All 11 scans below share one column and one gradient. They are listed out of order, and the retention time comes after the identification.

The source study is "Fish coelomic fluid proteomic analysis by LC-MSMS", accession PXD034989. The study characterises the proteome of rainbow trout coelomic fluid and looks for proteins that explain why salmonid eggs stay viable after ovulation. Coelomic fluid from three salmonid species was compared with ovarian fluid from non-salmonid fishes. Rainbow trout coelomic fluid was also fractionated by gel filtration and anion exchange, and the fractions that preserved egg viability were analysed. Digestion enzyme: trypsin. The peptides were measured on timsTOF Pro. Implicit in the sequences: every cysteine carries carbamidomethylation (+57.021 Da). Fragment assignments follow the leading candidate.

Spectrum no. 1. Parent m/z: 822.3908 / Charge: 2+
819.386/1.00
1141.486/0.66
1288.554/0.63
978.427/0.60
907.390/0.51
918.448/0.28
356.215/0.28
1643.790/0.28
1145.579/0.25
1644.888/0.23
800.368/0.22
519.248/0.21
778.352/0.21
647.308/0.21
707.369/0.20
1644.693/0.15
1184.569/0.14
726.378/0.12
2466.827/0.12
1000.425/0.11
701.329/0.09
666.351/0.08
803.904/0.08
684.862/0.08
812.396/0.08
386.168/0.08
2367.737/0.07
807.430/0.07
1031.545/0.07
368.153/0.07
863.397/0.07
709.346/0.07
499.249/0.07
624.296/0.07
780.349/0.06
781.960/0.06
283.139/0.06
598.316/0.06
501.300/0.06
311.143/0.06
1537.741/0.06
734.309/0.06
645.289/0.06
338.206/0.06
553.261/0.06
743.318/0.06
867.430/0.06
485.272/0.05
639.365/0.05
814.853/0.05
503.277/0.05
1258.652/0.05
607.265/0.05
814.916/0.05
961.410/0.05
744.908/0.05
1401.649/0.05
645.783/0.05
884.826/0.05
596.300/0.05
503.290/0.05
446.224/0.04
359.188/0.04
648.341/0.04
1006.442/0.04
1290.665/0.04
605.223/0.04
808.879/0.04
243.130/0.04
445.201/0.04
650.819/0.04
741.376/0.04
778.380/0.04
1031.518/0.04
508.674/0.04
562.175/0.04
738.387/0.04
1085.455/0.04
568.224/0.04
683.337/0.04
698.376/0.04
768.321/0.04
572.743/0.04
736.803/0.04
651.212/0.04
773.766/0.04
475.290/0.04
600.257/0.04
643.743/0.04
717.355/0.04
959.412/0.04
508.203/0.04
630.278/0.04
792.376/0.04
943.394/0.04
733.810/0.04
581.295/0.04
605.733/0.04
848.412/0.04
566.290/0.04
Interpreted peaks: 519.248: y4, 647.308: y5 +Q, 778.352: y6 +M, 907.390: y7 +E, 978.427: y8 +A, 1141.486: y9 +Y, 1288.554: y10 +F, 1401.649: y11 +I, 701.329: y11^2+, 243.130: b2 +EL, 356.215: b3 +I, 503.290: b4 +F, 666.351: b5 +Y, 630.278: y5-NH3, 445.201: y7-H2O^2+, 961.410: y8-NH3, 338.206: b3-H2O, 485.272: b4-H2O, 648.341: b5-H2O, 848.412: b7-H2O, 475.290: a4
Peptide call: ELIFYAEMQTENR 0.99
Elution time: 68.6 minutes

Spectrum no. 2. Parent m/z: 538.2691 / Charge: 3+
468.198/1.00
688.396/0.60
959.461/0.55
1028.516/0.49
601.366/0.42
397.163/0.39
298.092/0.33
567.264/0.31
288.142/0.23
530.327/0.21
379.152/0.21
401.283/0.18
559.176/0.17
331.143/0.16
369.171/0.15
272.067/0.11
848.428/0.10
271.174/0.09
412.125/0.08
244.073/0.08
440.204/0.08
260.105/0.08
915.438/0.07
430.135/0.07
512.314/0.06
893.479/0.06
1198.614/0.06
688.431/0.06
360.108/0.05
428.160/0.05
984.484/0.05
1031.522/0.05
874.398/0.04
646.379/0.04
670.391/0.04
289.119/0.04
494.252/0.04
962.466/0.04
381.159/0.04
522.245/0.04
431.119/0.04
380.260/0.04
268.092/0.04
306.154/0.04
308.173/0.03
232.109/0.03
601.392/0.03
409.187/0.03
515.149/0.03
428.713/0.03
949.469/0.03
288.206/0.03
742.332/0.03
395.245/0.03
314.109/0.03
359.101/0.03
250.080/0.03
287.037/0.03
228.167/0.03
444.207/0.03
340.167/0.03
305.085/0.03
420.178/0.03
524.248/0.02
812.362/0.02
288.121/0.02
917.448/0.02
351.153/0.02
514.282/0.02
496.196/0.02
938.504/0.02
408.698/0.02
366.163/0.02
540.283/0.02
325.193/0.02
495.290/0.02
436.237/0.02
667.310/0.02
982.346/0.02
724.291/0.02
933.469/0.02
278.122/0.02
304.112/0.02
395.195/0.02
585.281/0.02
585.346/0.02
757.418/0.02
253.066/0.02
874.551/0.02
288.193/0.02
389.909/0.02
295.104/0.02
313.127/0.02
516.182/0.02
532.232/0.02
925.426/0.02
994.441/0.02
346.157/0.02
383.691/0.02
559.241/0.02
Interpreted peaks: 288.206: y2 +LR, 401.283: y3 +L, 530.327: y4 +E, 601.366: y5 +A, 688.396: y6 +S, 848.428: y7 +C, 949.469: y8 +T, 298.092: b2 +HC, 397.163: b3 +V, 468.198: b4 +A, 567.264: b5 +V, 271.174: y2-NH3, 512.314: y4-H2O, 670.391: y6-H2O, 1028.516: y9-H2O, 1198.614: y11-H2O, 379.152: b3-H2O, 369.171: a3, 440.204: a4, 232.109: internal CV-CO, 260.105: internal CV, 331.143: internal CVA
Peptide call: HCVAVPTCSAELLR 0.99
Elution time: 44.3 minutes

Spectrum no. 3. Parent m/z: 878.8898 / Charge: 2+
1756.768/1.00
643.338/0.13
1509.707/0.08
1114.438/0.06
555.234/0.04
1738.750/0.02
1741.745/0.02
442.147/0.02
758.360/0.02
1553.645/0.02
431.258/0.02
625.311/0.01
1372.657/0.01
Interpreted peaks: 431.258: y4, 643.338: y6 +PD, 758.360: y7 +D, 1372.657: y13, 1509.707: y14 +H, 442.147: b4, 555.234: b5 +I, 1114.438: b10, 1553.645: b14, 1756.768: prec
Peptide call: SCHGIGNCLDPDNLGK 0.99
Elution time: 38.1 minutes

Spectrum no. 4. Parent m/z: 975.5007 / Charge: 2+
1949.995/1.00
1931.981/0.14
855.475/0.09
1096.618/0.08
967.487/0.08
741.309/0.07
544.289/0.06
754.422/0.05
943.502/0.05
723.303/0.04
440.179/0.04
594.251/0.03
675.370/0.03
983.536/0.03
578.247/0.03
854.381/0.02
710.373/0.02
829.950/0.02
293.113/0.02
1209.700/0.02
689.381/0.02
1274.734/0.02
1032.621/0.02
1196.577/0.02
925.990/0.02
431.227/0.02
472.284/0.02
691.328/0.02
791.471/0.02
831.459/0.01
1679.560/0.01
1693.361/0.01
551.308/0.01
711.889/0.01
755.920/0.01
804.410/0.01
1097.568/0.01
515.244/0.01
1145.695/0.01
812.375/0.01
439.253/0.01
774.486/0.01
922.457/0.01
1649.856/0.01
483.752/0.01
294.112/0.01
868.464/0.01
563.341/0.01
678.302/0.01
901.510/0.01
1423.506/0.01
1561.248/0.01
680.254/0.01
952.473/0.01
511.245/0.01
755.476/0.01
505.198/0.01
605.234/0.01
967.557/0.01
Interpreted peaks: 544.289: y4, 754.422: y6 +PI, 855.475: y7 +T, 983.536: y8 +Q, 1096.618: y9 +L, 1209.700: y10 +I, 755.920: y13^2+ +ATE, 293.113: b2 +YE, 440.179: b3 +F, 741.309: b6 +ATE, 854.381: b7 +I, 967.487: b8 +L, 1196.577: b10 +QT, 791.471: y7-CH4SO, 483.752: y8-NH3^2+, 1032.621: y9-CH4SO, 1145.695: y10-CH4SO, 711.889: y12-NH3^2+, 594.251: b5-H2O, 723.303: b6-H2O, 943.502: prec-CH4SO^2+, 1949.995: prec
Peptide call: YEFATEILQTPIHLM(ox)K 0.99
Elution time: 86.6 minutes

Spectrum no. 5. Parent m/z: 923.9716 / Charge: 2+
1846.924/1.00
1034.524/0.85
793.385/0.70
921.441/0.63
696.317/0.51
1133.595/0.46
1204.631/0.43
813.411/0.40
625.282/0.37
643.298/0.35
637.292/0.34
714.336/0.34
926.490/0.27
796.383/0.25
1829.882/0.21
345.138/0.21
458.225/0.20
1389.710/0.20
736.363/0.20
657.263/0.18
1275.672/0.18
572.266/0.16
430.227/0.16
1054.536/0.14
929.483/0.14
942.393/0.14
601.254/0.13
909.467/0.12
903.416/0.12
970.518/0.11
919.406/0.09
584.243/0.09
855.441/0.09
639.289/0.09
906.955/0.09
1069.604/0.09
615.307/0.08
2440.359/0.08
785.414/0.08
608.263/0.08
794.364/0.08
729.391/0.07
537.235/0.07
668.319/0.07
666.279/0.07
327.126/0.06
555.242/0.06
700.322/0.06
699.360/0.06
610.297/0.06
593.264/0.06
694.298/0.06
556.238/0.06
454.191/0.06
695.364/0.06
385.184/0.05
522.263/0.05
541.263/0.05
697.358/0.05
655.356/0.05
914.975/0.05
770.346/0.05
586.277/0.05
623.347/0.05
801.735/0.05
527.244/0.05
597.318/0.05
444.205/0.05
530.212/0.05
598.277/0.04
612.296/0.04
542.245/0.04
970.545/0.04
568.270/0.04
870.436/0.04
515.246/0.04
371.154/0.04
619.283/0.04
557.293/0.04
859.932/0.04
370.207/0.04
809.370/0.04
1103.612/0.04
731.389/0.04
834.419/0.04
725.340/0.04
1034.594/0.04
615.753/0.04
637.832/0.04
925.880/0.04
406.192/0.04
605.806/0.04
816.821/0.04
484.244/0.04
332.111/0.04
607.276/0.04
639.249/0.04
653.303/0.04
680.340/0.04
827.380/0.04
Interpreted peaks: 522.263: y4, 637.292: y5 +D, 736.363: y6 +V, 793.385: y7 +G, 921.441: y8 +Q, 1034.524: y9 +L, 1133.595: y10 +V, 1204.631: y11 +A, 1275.672: y12 +A, 1389.710: y13 +N, 695.364: y13^2+, 859.932: y16^2+ +TDI, 345.138: b4, 458.225: b5 +I, 572.266: b6 +N, 643.298: b7 +A, 714.336: b8 +A, 813.411: b9 +V, 926.490: b10 +L, 1054.536: b11 +Q, 619.283: y5-H2O, 729.391: y7-CH4SO, 327.126: b4-H2O, 555.242: b6-NH3, 625.282: b7-H2O, 796.383: b9-NH3, 909.467: b10-NH3, 430.227: a5, 615.307: a7, 785.414: a9, 914.975: prec-H2O^2+, 1846.924: prec, 370.207: internal INAA, 444.205: internal TDIN
Peptide call: GATDINAAVLQGVDM(ox)ISR 0.99
Elution time: 74.2 minutes

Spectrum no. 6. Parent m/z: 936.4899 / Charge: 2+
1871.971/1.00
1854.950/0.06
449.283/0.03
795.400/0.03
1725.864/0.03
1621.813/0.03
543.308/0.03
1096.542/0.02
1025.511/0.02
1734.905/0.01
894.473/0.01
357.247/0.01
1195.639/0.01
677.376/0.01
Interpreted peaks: 357.247: y3 +PLK, 543.308: y5 +DA, 795.400: y7 +HD, 894.473: y8 +V, 1025.511: y9 +M, 1096.542: y10 +A, 1621.813: y15, 1734.905: y16 +L, 449.283: b4, 677.376: b6 +NN, 1725.864: b16, 1871.971: prec
Peptide call: HLVVNNVAMVHDDAPLK 0.99
Elution time: 44.2 minutes

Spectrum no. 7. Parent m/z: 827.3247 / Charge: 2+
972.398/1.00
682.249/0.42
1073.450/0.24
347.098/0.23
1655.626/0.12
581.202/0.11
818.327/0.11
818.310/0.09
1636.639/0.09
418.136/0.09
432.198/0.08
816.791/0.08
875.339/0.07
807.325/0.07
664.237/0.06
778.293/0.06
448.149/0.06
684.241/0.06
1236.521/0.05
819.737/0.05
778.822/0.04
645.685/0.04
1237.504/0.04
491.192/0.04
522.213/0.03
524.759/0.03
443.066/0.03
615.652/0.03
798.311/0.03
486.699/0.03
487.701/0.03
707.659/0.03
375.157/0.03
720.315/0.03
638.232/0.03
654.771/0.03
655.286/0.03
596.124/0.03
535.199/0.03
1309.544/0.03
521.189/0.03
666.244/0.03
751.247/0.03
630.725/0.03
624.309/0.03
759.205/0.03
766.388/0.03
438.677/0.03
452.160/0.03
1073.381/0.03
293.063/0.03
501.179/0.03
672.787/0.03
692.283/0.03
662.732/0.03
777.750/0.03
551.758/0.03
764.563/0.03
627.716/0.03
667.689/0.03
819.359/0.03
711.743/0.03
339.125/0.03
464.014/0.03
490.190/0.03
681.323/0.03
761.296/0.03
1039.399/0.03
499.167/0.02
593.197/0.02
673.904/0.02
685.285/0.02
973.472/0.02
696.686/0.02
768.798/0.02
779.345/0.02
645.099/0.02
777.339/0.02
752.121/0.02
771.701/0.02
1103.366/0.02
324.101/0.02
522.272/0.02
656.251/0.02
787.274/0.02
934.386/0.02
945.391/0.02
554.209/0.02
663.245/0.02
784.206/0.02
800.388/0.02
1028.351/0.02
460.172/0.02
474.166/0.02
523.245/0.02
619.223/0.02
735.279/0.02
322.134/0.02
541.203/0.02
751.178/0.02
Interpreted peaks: 432.198: y3 +CPR, 778.293: y6 +GEC, 875.339: y7 +P, 972.398: y8 +P, 486.699: y8^2+, 1073.450: y9 +T, 1236.521: y10 +Y, 347.098: b3 +CAD, 418.136: b4 +A, 581.202: b5 +Y, 682.249: b6 +T, 664.237: b6-H2O, 761.296: b7-H2O, 818.327: prec-H2O^2+, 541.203: internal PPGEC
Peptide call: CADAYTPPGECCPR 0.99
Elution time: 26.3 minutes

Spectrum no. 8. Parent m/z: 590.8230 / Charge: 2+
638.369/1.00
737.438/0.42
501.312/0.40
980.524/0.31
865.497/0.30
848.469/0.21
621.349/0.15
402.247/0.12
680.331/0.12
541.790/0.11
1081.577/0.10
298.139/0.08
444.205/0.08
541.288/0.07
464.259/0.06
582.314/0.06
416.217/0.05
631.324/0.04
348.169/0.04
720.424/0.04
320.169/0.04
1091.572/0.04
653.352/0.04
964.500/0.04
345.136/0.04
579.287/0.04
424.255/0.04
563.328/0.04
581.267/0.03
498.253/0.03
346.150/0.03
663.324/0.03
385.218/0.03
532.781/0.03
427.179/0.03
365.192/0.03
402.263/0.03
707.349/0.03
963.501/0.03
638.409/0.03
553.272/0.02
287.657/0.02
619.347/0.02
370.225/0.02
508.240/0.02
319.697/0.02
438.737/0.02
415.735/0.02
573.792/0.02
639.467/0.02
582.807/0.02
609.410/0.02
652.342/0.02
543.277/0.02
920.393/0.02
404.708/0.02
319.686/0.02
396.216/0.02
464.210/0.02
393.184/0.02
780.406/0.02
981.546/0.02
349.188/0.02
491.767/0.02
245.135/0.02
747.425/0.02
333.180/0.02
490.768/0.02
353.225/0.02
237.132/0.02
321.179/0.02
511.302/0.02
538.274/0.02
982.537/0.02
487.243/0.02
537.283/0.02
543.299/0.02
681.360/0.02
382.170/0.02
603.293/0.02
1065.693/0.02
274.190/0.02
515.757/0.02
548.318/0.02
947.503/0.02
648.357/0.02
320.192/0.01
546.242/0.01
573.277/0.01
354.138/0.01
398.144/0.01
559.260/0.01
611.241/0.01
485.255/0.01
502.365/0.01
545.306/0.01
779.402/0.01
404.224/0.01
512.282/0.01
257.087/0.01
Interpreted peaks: 274.190: y2 +VR, 402.247: y3 +Q, 501.312: y4 +V, 638.369: y5 +H, 319.686: y5^2+, 737.438: y6 +V, 865.497: y7 +Q, 980.524: y8 +D, 490.768: y8^2+, 1081.577: y9 +T, 541.288: y9^2+, 444.205: b4, 543.277: b5 +V, 680.331: b6 +H, 779.402: b7 +V, 385.218: y3-NH3, 621.349: y5-NH3, 720.424: y6-NH3, 848.469: y7-NH3, 963.501: y8-NH3, 532.781: y9-NH3^2+, 298.139: b3-H2O, 427.179: b4-NH3, 652.342: a6, 582.314: prec-NH3^2+, 237.132: internal VH, 345.136: internal TDQ, 365.192: internal QVH, 464.259: internal QVHV
Peptide call: VTDQVHVQVR 0.99
Elution time: 17.2 minutes

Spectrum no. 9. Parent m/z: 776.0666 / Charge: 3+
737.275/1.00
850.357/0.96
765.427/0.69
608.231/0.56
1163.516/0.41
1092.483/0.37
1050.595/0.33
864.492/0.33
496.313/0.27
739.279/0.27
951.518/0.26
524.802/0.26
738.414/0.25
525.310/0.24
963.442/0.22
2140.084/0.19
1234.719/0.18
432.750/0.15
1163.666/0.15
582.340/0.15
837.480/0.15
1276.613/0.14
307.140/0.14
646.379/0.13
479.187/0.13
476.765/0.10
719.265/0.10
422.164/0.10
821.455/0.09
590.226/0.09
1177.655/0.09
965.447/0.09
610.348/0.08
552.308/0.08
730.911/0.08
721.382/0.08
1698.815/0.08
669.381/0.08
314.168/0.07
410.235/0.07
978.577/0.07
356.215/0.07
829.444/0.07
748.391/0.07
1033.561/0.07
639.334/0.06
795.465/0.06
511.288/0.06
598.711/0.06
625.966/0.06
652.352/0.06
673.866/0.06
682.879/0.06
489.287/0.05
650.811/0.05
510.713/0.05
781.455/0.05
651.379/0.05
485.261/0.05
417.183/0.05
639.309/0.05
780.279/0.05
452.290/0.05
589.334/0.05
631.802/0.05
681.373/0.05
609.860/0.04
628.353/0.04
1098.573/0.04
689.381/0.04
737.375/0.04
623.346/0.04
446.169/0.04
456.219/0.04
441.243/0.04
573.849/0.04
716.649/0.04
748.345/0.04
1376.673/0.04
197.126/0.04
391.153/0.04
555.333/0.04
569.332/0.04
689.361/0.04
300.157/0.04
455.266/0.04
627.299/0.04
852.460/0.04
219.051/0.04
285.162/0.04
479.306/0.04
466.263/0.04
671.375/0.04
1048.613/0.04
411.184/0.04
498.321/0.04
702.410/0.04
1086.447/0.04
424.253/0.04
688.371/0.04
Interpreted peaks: 307.140: y2 +CK, 422.164: y3 +D, 479.187: y4 +G, 608.231: y5 +E, 737.275: y6 +E, 850.357: y7 +L, 963.442: y8 +L, 1092.483: y9 +E, 1163.516: y10 +A, 1276.613: y11 +L, 2140.084: y19, 496.313: b5, 610.348: b6 +N, 738.414: b7 +Q, 837.480: b8 +V, 951.518: b9 +N, 1050.595: b10 +V, 1163.666: b11 +L, 1234.719: b12 +A, 590.226: y5-H2O, 719.265: y6-H2O, 1698.815: y15-H2O, 721.382: b7-NH3, 1033.561: b10-NH3, 197.126: internal PV, 314.168: internal LAE, 356.215: internal ELL, 424.253: internal PVIN, 441.243: internal QVNV, 456.219: internal NQVN, 485.261: internal ELLE, 552.308: internal PVINQ, 651.379: internal PVINQV
Peptide call: VSPVINQVNVLAELLEEGDCK 0.99
Elution time: 96.2 minutes

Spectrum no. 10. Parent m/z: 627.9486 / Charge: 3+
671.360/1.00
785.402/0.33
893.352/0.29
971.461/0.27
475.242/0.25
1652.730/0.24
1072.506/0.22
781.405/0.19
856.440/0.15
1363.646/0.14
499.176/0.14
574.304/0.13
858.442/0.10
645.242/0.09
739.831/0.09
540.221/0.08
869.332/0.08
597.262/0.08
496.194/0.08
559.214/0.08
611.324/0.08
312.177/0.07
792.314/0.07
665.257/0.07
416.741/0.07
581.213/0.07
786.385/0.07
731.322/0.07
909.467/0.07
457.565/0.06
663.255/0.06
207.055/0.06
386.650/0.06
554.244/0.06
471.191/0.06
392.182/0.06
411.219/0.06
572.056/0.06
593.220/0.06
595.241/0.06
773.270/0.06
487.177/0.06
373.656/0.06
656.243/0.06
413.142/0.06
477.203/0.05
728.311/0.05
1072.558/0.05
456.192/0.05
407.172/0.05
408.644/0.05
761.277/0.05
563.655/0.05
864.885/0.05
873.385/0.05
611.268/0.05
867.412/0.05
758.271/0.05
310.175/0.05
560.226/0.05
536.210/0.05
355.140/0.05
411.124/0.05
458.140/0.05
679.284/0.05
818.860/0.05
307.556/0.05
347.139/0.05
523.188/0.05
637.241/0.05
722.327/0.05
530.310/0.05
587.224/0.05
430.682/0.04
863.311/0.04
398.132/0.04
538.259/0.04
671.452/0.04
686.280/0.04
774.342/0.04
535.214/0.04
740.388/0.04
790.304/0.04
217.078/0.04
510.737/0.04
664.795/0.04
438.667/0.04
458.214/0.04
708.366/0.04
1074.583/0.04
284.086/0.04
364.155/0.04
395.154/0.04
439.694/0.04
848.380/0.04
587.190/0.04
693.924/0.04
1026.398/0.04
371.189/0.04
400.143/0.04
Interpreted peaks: 312.177: y2 +HR, 475.242: y3 +Y, 574.304: y4 +V, 671.360: y5 +P, 785.402: y6 +N, 856.440: y7 +A, 971.461: y8 +D, 1072.506: y9 +T, 1363.646: y12 +GSF, 739.831: y13^2+ +D, 1652.730: y15 +SS, 663.255: b7, 1026.398: b10 +FTD, 458.214: y3-NH3, 731.322: y13-NH3^2+, 774.342: y14-H2O^2+, 645.242: b7-H2O, 792.314: b8-H2O, 893.352: b9-H2O
Peptide call: TQSSDGSFTDANPVYHR 0.99
Elution time: 32.3 minutes

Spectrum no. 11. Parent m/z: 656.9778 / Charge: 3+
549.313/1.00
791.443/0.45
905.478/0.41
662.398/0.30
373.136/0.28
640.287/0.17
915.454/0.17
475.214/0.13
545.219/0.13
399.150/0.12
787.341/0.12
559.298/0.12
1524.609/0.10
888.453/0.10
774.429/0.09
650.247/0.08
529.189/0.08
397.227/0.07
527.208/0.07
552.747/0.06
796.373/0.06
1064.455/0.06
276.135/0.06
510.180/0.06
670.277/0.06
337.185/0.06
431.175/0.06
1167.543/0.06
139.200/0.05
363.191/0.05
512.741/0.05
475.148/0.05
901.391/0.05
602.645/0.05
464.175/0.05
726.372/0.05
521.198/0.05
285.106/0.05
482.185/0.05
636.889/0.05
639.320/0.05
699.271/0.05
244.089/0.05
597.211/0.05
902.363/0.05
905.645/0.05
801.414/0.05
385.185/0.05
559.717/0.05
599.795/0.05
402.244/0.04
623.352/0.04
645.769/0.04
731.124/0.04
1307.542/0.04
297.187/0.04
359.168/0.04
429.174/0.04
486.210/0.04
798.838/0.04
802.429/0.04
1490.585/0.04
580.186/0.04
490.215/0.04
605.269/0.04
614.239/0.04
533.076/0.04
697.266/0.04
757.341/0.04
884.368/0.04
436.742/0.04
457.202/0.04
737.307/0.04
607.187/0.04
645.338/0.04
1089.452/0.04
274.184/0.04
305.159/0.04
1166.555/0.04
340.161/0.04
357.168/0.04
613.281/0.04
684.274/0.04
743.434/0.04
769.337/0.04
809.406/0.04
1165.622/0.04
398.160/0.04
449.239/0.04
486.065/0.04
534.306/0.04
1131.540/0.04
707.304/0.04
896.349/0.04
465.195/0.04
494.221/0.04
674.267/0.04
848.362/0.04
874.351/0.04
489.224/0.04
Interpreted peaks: 274.184: y2 +VR, 402.244: y3 +Q, 549.313: y4 +F, 662.398: y5 +I, 791.443: y6 +E, 905.478: y7 +N, 545.219: b5, 787.341: b7 +IE, 901.391: b8 +N, 1064.455: b9 +Y, 1307.542: b11 +NE, 774.429: y6-NH3, 888.453: y7-NH3, 398.160: b4-H2O, 399.150: b4-NH3, 527.208: b5-H2O, 640.287: b6-H2O, 769.337: b7-H2O, 884.368: b8-NH3, 276.135: internal FQ, 373.136: internal NEE, 521.198: internal ENYN
Peptide call: TANEEIENYNEIFQVR 0.99
Elution time: 71.2 minutes